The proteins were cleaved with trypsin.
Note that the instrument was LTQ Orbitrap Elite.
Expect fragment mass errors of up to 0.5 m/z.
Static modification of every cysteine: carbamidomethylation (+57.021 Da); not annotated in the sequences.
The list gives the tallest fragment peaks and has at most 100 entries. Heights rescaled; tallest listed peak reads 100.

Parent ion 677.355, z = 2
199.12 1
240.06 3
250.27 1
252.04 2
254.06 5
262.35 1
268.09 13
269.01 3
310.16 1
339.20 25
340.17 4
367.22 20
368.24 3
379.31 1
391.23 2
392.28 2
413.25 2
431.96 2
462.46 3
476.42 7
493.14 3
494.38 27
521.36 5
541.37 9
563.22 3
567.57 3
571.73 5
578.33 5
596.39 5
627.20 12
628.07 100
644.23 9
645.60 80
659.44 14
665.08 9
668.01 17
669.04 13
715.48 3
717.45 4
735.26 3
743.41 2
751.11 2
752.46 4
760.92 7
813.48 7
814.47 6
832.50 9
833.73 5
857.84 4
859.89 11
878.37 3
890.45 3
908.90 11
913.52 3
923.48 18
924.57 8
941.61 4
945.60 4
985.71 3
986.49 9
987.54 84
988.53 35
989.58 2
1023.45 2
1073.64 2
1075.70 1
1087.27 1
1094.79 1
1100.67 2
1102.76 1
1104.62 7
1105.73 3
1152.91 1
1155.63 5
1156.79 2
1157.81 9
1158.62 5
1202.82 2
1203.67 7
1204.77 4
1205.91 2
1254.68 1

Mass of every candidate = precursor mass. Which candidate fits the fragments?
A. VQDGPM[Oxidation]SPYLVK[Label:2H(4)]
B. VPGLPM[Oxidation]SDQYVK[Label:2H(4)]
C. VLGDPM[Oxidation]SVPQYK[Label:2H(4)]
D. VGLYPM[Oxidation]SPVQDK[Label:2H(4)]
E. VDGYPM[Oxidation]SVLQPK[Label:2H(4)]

VPGLPM[Oxidation]SDQYVK[Label:2H(4)] (B).

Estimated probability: 99%
Peak labels: 628.07 y11 2+; 987.54 y8; 988.53 y8 iso1; 494.38 y8 2+; 339.20 a4; 367.22 b4; 923.48 b9-H2O; 1157.81 y10; 541.37 y4; 924.57 b9-H2O iso1; 813.48 b8; 1104.62 b10; 1203.67 b11; 1158.62 y10 iso1; 1204.77 b11 iso1; 941.61 b9; 890.45 y7; 1105.73 b10 iso1; 913.52 a9; 368.24 b4 iso1; 743.41 y6; 1100.67 y9; 250.27 y2